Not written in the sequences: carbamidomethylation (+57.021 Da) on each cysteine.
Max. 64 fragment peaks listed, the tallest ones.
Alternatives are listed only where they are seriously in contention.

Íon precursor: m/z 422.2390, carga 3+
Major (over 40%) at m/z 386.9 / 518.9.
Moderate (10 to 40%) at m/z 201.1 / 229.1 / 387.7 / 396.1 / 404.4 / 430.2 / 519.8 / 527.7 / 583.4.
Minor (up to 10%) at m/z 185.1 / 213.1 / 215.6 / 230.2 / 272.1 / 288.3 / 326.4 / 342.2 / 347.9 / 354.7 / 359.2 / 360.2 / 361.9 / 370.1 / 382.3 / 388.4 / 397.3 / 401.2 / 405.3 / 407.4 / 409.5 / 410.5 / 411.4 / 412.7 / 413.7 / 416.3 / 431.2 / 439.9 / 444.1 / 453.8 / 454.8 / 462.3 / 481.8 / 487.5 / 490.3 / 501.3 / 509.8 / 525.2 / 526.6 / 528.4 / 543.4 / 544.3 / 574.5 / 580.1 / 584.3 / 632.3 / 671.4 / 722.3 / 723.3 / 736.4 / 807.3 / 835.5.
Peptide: VELDHGAIAALR [0.99]
Mods: none
Calculated monoisotopic mass: 1263.6935 Da
Mass error: +1.3 ppm
Explained intensity: 45%
Backbone bonds with an ion: 8 of 11
Neutral mass: 1263.695 Da
Order not shown by the fragments: D4-H5, A10-R12
Fragment matches:
201.1  a2
229.1  b2
326.4  b6(2+)
359.2  y3
360.2  y3 13C
361.9  b7(2+)
416.3  prec-H2O(3+)
430.2  y4
431.2  y4 13C
462.3  y9(2+)
518.9  y10(2+)
543.4  y5
544.3  y5 13C
583.4  y11(2+)
671.4  y7
722.3  b7
723.3  b7 13C

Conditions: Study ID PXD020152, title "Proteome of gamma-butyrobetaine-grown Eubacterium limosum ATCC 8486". In terms of species, the sample is from Eubacterium limosum. Experimental condition: strain: ATCC 8486; genome: CP019962.1; material: cells; treatment: gamma-butyrobetaine as growth substrate; dose: 50 mM; medium: defined anaerobic low salt medium. The digesting enzyme was trypsin. Instrument for these spectra: Orbitrap Fusion. Fragment tolerance: 0.5 m/z.